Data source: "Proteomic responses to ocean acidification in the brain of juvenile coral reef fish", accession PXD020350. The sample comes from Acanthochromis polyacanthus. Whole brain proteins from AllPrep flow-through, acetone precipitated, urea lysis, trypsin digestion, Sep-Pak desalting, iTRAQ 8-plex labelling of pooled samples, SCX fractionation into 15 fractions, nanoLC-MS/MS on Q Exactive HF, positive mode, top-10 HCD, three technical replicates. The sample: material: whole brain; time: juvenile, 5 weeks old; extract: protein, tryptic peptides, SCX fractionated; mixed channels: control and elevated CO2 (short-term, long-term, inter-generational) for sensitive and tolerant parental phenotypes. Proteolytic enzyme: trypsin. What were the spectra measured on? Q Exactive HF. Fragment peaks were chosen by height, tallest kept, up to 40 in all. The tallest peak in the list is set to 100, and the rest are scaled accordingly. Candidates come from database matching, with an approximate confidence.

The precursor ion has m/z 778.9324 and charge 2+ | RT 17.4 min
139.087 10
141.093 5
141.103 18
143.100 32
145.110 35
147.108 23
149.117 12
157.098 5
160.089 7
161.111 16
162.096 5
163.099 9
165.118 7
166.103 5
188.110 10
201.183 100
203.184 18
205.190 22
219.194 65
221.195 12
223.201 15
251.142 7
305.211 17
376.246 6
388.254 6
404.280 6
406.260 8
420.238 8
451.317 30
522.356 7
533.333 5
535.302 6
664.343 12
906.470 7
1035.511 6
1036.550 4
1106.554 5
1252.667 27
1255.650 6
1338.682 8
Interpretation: (+304.21)-TEELEEAK(+304.21) (90%)
Calculated mass: 1555.8555 Da
Precursor error: -3.4 ppm
Cleavages seen: 6 of 7
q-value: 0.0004
Observed mass: 1555.850 Da
Order not fixed by the main ion series: L4-E5
Peak assignments: 305.211: whole tag, 406.260: b1, 451.317: y1, 522.356: y2, 535.302: b2, 664.343: b3, 906.470: b5, 1035.511: b6, 1106.554: b7